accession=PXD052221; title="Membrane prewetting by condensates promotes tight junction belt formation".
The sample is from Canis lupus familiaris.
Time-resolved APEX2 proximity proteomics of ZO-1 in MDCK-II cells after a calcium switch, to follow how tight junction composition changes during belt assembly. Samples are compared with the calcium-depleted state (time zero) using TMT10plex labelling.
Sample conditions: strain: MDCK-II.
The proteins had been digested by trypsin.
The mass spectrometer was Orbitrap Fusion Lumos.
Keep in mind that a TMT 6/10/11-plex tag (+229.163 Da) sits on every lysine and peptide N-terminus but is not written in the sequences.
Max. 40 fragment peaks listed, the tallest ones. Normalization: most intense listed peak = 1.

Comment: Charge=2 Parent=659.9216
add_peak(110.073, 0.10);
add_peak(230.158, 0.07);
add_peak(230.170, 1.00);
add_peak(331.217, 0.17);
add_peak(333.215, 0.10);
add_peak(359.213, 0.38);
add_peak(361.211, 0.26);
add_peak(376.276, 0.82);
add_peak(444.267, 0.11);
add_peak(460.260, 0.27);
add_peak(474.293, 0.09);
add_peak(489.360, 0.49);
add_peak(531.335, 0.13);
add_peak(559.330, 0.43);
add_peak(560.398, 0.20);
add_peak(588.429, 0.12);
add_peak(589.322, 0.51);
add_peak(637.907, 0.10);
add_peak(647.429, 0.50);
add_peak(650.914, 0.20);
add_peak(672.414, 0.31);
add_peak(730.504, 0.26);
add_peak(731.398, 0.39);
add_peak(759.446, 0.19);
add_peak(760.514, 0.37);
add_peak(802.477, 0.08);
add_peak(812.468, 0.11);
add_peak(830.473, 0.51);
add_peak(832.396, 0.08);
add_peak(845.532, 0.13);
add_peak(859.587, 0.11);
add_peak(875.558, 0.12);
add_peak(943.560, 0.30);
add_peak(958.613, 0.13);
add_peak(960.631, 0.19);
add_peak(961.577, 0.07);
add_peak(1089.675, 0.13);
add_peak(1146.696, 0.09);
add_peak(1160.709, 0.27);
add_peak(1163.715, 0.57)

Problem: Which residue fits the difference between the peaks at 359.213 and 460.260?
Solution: Gap of 101.047 observed, consistent with residue mass 101.048 for threonine (T).

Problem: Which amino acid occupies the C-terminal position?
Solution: K = lysine.

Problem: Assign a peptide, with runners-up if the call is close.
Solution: ETVLSALK
Probability: 99%
Competing matches: none found

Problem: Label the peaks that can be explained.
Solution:
cleaved tag: 230.17
a1: 331.22
b1: 359.21
y1: 376.28
b2: 460.26
y2: 489.36
a3: 531.34
b3: 559.33
y3: 560.40
y4: 647.43
parent-H2O 2+: 650.91
b4: 672.41
b5: 759.45
y5: 760.51
b6-H2O: 812.47
y6: 859.59
b7: 943.56
y7: 960.63